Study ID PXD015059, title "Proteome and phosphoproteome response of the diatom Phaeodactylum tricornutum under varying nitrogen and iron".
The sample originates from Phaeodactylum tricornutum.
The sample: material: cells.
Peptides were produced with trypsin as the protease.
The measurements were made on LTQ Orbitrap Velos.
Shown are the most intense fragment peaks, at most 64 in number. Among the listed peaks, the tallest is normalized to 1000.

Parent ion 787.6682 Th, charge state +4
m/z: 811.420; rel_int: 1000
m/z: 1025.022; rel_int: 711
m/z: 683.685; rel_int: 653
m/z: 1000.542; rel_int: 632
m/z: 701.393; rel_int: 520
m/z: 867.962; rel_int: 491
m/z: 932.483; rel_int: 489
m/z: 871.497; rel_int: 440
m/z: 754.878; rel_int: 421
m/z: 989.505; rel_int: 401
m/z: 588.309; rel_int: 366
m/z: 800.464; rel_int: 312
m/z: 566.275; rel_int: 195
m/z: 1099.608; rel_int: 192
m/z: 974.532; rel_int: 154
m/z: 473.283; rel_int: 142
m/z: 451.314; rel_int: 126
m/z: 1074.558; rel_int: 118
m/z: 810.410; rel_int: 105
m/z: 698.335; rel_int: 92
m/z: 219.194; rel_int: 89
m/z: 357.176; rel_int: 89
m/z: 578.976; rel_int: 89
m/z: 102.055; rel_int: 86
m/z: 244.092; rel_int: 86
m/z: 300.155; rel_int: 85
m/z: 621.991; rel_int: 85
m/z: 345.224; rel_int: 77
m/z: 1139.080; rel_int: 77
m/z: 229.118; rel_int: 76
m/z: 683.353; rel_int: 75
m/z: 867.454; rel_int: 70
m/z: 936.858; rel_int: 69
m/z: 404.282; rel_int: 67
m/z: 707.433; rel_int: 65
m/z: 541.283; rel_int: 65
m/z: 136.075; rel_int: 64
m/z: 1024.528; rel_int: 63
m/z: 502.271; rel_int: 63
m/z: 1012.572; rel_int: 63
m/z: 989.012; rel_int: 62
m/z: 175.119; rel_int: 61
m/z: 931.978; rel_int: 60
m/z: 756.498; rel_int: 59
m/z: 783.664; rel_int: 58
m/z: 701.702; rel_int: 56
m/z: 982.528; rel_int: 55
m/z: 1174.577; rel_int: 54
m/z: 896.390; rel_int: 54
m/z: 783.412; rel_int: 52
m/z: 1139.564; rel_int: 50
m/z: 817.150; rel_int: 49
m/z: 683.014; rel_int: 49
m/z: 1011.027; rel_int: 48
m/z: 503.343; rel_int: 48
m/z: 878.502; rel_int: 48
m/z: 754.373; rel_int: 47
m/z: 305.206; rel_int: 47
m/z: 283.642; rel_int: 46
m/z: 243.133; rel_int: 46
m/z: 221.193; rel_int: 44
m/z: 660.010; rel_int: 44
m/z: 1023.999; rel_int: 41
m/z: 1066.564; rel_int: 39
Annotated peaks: 102.055 [Imm-E], 136.075 [Imm-Y], 175.119 [y1], 229.118 [int DL], 243.133 [int LE], 244.092 [int EN], 300.155 [int AVE], 345.224 [y3], 357.176 [int LEN], 473.283 [y4], 588.309 [y5], 698.335 [b9++], 701.393 [y6], 754.878 [b10++], 783.412 [precursor-NH3++++], 783.664 [precursor-NH3++++ isotope], 800.464 [y7], 811.420 [b4], 867.962 [b12++], 871.497 [y8], 932.483 [b13++], 982.528 [y9-H2O], 989.505 [b14++], 1000.542 [y9], 1025.022 [b15++], 1074.558 [b16++], 1099.608 [y10], 1139.080 [b17++]
Best match: (itraq8)-YDLDRP(ox)DEALLLENAVEAVLDQGLR
Estimated confidence: medium, 65%
Other possibilities: other, very low, 35%
Neutral mass: 3146.644 Da